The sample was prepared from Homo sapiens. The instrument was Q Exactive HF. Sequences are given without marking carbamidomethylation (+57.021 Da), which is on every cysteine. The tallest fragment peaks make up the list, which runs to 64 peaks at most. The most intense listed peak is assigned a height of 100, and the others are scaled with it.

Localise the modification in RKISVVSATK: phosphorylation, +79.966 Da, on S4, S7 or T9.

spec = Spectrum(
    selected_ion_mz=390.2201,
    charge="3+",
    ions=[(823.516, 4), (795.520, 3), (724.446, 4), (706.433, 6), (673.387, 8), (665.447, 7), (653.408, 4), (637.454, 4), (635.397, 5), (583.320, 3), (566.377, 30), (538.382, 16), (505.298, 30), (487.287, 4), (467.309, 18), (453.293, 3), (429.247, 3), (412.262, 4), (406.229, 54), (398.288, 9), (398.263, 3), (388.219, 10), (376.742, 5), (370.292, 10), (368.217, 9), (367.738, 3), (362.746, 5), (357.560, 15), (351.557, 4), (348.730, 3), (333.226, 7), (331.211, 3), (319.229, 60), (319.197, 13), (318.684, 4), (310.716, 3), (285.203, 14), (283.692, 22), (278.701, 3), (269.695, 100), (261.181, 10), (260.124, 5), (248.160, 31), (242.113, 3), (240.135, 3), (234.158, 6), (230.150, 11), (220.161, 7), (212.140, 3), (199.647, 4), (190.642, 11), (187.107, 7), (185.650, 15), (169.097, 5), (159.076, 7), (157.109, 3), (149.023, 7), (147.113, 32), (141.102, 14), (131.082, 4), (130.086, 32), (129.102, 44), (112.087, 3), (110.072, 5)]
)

The site that agrees with y4 at 406.229 and y5 at 505.298 is S4 and not S7. It is S4, and not T9, that fits y2 at 248.160, y4 at 406.229 and y5 at 505.298. Site assignment: S4 (RKIS(+79.97)VVSATK).

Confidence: almost certain, 99%
What each peak is:
y4	406.229
y1-H2O	129.102
y1	147.113
y1-NH3	130.086
y2	248.160
b5-H3PO4	566.377
y5	505.298
b5-H3PO4^2	283.692
b4-H3PO4	467.309
precursor-H3PO4^3	357.560
b2	285.203
y3	319.197
y2-H2O	230.150
b3-H2O^2	190.642
y4-H2O	388.219
a3	370.292
b3	398.288
y7-H3PO4	673.387
int(VS)	187.107
int(SA)	159.076
b6-H3PO4^2	333.226
b6-H3PO4	665.447
b4-H3PO4^2	234.158
b7-H3PO4^2	376.742
int(VS-H2O)	169.097
int(SAT)	260.124
y5-H2O	487.287
int(SA-CO)	131.082
b3^2	199.647
b8-H3PO4	823.516
b8-H3PO4^2	412.262
int(SAT-H2O)	242.113
R-NH3 immonium	112.087